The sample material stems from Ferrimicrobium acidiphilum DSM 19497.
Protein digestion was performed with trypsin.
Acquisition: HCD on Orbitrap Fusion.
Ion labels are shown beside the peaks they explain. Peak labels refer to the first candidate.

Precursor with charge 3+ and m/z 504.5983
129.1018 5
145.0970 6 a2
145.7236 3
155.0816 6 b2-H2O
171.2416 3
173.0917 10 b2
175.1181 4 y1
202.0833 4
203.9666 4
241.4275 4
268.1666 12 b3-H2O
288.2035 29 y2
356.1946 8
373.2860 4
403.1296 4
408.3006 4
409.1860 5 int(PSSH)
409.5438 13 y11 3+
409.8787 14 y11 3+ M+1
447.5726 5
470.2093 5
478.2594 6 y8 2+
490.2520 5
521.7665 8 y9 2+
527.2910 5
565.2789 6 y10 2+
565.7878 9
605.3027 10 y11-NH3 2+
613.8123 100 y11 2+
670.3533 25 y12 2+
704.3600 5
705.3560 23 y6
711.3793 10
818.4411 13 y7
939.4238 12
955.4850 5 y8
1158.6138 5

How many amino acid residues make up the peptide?
14 amino acid residues.

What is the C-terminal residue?
Arginine, symbol R.

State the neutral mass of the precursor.
The value is 1510.773 Da, the product of (m/z − 1.00728) and 3.

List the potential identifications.
ATLPSSHISQSDLR
Posterior probability: 0.99